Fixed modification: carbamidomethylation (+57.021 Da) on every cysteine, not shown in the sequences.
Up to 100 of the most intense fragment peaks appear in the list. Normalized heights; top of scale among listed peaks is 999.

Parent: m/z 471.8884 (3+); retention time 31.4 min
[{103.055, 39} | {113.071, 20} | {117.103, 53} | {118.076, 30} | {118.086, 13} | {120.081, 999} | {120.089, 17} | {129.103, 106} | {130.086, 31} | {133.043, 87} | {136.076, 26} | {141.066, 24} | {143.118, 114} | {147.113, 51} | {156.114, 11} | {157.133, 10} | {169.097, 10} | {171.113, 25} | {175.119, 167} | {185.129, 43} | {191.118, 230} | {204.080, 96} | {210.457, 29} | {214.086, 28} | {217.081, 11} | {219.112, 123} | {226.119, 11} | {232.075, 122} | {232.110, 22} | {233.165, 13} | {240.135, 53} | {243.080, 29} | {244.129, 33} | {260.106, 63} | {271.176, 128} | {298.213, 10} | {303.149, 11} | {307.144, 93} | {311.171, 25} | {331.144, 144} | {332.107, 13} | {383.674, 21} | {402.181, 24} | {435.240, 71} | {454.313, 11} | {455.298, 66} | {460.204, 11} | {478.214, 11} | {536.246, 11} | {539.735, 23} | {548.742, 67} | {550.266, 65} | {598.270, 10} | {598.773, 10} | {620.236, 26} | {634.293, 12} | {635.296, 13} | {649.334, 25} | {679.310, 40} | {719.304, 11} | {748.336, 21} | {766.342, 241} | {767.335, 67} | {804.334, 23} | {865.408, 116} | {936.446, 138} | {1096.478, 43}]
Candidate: FAVCAVSEDKCK, high
Molecular formula: C59H96N16O20S2; Theoretical neutral mass: 1412.6428 Da; Bond coverage: 10 of 11; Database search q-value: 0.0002; Protein match: Pyridoxal phosphate-dependent transferase (CD630_23820, Q181W7)
Identified fragments: immonium F 120.081, y1-18 129.103, y1-17 130.086, immonium C(cam) 133.043, internal-AV-28 143.118, y1 147.113, internal-AV 171.113, a2 191.118, internal-CA-28 204.080, internal-SE 217.081, b2 219.112, internal-CA 232.075, internal-VC-28 232.110, internal-DK 244.129, internal-VC 260.106, y2 307.144, internal-AVC 331.144, internal-SED 332.107, y6^2 383.674, internal-AVCA 402.181, y3 435.240, b4-18 460.204, b4 478.214, y9-18^2 539.735, y9^2 548.742, y4 550.266, y5 679.310, y6-18 748.336, y6 766.342, y7 865.408, y8 936.446, y9 1096.478

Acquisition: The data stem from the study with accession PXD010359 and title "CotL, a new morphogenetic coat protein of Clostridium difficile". Source organism: Clostridioides difficile 630. Conditions of this sample: strain: 630; material: spores; extract: total spore proteins, urea 8 M. Proteolysis was carried out with trypsin. MS2 spectra: HCD, acquired on Q Exactive HF.